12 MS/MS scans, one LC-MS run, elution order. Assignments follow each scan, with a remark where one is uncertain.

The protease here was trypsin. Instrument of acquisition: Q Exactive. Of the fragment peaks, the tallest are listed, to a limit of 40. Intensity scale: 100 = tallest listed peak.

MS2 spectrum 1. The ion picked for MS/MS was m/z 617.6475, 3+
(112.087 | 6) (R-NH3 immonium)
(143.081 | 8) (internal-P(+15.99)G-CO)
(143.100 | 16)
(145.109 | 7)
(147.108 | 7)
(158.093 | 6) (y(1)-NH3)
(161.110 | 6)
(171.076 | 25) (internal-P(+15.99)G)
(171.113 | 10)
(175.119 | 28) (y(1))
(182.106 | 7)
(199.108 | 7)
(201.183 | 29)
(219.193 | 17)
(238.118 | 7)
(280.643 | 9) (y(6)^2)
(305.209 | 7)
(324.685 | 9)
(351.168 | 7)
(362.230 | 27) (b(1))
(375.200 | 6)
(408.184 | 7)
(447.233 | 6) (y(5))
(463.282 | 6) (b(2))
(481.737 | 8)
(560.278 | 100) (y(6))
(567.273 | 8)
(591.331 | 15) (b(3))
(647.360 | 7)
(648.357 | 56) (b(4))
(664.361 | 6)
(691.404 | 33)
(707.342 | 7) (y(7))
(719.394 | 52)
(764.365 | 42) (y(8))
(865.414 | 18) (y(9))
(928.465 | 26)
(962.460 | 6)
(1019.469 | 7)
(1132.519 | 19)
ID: (+304.21)-GTQGPP(+15.99)GATGFP(+15.99)GSAGR
Match probability: 70%
Observed mass: 1849.921 Da

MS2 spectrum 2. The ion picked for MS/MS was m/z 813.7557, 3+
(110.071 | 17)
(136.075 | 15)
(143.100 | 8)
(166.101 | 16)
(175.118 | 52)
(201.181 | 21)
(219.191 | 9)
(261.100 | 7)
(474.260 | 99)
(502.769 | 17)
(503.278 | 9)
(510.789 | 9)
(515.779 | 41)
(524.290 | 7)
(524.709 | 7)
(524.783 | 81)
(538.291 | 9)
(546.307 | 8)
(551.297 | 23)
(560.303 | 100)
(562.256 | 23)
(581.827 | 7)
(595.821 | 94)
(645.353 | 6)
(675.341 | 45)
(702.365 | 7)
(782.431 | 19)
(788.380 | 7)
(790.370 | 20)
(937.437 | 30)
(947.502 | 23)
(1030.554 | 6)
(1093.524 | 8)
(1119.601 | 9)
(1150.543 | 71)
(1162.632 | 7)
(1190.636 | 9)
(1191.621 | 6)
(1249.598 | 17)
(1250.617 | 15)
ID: no confident match
Observed mass: 2438.245 Da

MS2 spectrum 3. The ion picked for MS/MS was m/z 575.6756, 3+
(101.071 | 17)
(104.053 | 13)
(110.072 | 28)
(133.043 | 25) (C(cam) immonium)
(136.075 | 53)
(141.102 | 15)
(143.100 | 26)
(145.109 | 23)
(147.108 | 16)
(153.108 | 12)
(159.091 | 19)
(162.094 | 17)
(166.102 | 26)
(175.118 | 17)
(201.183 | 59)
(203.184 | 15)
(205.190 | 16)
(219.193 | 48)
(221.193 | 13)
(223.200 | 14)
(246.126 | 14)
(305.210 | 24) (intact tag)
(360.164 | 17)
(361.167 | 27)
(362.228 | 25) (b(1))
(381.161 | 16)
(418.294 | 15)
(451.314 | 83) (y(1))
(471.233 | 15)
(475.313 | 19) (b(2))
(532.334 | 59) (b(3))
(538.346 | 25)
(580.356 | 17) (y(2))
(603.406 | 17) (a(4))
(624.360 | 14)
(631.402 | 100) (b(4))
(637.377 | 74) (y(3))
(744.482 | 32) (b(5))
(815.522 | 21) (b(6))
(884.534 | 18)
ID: (+304.21)-GLGVIAC(+57.02)IGEK(+304.21)
Match probability: 99%
Elemental formula: C62[13C]14H133N19[15N]2O21S | Observed mass: 1724.005 Da

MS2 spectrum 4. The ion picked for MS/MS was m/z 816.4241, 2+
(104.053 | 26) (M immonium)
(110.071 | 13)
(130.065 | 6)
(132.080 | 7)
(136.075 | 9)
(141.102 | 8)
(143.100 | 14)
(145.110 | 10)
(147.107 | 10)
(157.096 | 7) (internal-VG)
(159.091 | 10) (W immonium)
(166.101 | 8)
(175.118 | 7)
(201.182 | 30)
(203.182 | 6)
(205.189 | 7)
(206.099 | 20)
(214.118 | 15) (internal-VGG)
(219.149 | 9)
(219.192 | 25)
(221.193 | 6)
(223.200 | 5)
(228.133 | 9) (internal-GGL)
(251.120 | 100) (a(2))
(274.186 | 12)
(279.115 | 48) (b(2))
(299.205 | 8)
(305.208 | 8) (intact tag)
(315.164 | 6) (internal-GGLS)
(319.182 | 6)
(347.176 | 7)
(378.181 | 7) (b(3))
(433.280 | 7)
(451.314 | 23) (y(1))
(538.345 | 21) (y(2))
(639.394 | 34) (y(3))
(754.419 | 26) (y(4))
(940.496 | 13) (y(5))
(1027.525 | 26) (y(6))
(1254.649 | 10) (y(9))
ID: MFVGGLSWDTSK(+304.21)
Match probability: 99%
Elemental formula: C67[13C]7H114N17[15N]O21S | Observed mass: 1630.834 Da

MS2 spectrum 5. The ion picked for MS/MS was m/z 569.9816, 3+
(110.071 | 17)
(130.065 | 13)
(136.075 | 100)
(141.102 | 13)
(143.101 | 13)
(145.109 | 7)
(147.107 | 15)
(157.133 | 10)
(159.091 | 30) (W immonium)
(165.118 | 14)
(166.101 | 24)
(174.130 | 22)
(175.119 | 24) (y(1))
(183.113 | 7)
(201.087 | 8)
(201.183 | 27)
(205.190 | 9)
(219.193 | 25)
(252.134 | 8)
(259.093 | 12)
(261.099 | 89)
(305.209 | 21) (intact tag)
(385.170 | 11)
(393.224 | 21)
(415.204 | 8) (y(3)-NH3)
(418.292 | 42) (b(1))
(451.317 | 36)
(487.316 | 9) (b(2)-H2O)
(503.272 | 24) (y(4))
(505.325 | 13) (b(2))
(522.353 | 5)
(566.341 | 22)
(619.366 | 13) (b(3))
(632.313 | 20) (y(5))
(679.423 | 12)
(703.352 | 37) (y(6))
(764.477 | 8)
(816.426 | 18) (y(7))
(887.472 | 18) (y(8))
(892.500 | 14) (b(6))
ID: (+304.21)-LSNTTAIAEAWAR
Match probability: 99%
Elemental formula: C68[13C]7H122N21[15N]O23 | Observed mass: 1706.923 Da

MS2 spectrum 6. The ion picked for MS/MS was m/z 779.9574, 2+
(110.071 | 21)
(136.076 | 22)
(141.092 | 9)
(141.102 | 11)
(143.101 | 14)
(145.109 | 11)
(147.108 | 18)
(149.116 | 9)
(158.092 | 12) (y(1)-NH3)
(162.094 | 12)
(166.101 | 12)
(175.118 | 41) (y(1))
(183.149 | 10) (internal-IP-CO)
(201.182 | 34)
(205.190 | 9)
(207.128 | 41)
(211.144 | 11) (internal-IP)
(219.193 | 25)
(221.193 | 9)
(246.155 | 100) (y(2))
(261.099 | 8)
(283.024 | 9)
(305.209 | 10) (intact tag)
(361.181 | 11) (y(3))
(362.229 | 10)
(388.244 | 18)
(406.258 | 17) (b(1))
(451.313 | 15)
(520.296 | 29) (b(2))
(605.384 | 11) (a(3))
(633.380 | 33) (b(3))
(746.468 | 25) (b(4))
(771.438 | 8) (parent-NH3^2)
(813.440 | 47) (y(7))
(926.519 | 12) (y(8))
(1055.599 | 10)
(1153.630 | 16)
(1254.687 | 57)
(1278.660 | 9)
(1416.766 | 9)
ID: (+304.21)-TNIIPVIE(+14.02)DAR
Match probability: 80%
Other possibilities: (+304.21)-TNIIPVIED(+14.02)AR (prob. 5%)
Observed mass: 1557.900 Da

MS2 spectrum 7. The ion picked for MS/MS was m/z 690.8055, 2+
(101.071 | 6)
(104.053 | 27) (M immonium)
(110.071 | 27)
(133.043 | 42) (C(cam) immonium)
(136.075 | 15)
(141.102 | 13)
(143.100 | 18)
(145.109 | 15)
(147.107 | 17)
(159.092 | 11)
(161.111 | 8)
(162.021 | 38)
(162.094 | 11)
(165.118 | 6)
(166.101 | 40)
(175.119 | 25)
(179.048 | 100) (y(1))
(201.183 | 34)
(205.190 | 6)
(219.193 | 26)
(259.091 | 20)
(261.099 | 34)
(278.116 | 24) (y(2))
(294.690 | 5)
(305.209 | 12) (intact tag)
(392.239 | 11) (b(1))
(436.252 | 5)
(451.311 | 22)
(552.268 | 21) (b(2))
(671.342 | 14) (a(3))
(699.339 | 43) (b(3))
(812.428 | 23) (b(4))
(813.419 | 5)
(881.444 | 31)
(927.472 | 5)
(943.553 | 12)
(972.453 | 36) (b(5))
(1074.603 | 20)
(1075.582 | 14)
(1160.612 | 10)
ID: (+304.21)-SC(+57.02)FLC(+57.02)MVC(+57.02)
Match probability: 99%
Elemental formula: C50[13C]7H93N14[15N]O16S4 | Observed mass: 1379.596 Da

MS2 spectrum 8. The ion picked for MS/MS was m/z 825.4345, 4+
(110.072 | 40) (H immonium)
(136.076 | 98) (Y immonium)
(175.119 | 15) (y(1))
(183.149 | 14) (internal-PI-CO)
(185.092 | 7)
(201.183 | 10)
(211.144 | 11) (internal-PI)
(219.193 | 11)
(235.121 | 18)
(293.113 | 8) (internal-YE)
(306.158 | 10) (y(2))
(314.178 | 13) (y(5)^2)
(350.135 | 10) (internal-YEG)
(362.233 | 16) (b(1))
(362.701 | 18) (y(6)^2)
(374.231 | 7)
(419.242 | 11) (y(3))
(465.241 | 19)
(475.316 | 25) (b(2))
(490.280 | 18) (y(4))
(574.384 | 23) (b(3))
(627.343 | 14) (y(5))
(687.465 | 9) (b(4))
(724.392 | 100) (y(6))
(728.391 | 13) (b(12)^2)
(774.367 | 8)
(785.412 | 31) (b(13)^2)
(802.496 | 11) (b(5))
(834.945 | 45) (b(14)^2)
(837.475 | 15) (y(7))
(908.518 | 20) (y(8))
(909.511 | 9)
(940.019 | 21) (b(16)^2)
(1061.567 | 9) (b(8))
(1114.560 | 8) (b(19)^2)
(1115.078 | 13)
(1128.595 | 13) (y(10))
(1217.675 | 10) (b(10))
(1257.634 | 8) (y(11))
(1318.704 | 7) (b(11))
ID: (+304.21)-GIVLDSGDGVTHNVPIYEGYALPHAIMR
Match probability: 99%
Elemental formula: C141[13C]7H232N39[15N]O43S | Observed mass: 3297.709 Da

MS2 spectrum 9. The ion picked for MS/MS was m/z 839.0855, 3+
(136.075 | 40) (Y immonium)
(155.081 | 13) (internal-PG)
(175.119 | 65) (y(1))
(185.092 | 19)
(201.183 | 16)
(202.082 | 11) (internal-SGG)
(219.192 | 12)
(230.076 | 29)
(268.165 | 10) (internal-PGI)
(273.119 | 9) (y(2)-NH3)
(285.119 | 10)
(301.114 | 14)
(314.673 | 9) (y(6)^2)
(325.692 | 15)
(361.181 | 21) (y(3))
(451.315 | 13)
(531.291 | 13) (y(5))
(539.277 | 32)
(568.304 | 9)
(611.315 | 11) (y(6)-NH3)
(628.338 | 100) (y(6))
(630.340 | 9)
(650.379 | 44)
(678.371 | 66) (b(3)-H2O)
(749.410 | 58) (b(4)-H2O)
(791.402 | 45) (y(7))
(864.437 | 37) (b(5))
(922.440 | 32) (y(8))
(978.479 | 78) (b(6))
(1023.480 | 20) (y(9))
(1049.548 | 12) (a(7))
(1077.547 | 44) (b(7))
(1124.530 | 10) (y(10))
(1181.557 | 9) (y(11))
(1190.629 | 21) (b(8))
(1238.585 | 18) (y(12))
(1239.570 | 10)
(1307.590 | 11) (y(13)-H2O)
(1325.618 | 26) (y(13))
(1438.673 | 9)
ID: (+304.21)-DLYAN(-17.03)NVLSGGTTMYPGIADR
Match probability: 70%
Observed mass: 2514.235 Da

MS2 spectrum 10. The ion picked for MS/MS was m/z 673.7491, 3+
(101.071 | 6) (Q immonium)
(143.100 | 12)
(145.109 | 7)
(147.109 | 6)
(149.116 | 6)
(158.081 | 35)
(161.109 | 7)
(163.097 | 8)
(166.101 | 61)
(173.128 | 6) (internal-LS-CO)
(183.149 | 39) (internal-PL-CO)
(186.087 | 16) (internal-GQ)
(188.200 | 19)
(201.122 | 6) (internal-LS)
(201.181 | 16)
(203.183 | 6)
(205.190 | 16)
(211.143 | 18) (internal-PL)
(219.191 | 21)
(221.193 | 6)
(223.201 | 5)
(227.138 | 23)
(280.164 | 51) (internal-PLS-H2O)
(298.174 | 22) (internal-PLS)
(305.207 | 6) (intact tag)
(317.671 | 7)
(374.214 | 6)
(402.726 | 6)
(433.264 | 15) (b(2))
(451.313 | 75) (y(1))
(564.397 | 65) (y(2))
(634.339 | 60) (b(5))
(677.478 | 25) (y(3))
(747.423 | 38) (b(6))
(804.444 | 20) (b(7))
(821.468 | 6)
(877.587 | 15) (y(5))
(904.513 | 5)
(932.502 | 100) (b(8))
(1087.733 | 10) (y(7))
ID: (+304.21)-GASGGIGQPLSLLLK(+304.21)
Match probability: 99%
Elemental formula: C77[13C]14H159N23[15N]2O25 | Observed mass: 2018.225 Da

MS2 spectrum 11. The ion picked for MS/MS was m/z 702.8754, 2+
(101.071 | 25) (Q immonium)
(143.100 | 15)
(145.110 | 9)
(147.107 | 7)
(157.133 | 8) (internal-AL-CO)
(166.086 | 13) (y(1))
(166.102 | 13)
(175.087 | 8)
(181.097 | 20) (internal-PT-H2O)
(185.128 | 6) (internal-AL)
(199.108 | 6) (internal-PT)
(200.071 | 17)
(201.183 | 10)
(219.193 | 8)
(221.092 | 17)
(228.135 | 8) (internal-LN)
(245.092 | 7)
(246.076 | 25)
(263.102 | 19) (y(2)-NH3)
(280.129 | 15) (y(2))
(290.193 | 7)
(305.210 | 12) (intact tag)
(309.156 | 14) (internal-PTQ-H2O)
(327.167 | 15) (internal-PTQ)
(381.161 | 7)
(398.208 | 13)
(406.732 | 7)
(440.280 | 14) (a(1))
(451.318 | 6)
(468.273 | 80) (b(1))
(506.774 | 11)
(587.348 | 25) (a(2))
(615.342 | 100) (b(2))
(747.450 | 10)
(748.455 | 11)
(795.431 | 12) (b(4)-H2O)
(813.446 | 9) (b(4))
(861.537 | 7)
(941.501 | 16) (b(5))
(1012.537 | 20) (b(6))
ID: (+304.21)-YFPTQALNF
Match probability: 99%
Elemental formula: C61[13C]7H97N14[15N]O17 | Observed mass: 1403.736 Da

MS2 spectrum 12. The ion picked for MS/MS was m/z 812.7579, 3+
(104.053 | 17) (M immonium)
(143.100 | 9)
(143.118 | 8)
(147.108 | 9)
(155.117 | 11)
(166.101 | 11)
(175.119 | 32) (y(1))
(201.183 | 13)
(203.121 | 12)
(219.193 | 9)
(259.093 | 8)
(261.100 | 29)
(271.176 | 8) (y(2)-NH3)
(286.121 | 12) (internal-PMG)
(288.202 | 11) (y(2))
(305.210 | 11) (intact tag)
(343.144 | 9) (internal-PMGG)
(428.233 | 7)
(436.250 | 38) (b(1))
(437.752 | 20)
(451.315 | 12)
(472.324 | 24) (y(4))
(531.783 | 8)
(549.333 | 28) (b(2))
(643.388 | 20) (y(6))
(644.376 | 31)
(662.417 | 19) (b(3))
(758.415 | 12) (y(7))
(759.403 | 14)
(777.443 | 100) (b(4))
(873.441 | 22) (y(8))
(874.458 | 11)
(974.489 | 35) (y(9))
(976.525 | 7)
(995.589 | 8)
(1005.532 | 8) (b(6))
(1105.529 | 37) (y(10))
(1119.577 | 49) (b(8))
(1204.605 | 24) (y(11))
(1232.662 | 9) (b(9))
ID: (+304.21)-MLLDPMGGIVMTN(+0.98)DGNAILR
Match probability: 70%
Other possibilities: (+304.21)-MLLDPMGGIVMTNDGN(+0.98)AILR (prob. 25%)
Observed mass: 2435.252 Da